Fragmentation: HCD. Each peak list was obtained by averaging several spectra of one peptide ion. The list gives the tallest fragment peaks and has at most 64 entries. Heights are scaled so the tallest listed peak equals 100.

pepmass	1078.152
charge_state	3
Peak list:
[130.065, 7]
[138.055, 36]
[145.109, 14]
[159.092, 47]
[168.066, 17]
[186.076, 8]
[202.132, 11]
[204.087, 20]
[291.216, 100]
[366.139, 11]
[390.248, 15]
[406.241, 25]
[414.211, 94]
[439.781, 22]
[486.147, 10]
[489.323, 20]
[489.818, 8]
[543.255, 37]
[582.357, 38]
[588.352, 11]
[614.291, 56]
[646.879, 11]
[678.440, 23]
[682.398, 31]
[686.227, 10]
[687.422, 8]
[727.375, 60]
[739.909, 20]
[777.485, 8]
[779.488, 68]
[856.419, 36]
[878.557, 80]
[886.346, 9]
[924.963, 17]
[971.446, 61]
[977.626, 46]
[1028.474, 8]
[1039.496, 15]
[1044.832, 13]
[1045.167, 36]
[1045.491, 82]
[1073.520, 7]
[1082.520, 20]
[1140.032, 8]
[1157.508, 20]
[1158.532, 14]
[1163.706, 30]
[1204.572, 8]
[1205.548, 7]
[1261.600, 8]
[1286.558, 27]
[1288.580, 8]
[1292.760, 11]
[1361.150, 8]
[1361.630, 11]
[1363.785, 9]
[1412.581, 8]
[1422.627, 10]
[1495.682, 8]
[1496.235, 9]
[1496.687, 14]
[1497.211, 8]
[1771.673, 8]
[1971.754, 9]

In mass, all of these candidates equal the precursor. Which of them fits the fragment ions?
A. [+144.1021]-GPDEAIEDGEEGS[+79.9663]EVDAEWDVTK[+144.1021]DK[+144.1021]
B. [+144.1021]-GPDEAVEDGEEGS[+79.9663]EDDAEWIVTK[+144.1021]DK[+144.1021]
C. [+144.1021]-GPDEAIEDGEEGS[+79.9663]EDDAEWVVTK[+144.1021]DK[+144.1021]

C
b and y ions matched: 17 for A, 12 for B and 25 for C.

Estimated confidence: 99%
Ion assignments:
- y1, 291.216
- b3, 414.211
- p-H3PO4 3+, 1045.491
- y5, 878.557
- y4, 779.488
- b8, 971.446
- b6, 727.375
- b5, 614.291
- immonium W, 159.092
- y6, 977.626
- y7 2+, 582.357
- b4, 543.255
- b7, 856.419
- y9 2+, 682.398
- y7, 1163.706
- b11, 1286.558
- y2, 406.241
- y3, 678.440
- y5 2+, 439.781
- b10, 1157.508
- y17-H3PO4 2+, 1082.520
- y10 2+, 739.909
- y14-H3PO4 2+, 924.963
- y4 2+, 390.248
- tag ion, 145.109
- b1, 202.132
- y8, 1292.760
- VTK[+144.1021]D internal, 588.352
- y22-H3PO4 2+ isotope, 1361.630
- y8 2+, 646.879
- b24-H3PO4 2+, 1422.627
- y9, 1363.785
- y18-H3PO4 2+, 1140.032
- y22-H3PO4 2+, 1361.150
- b9, 1028.474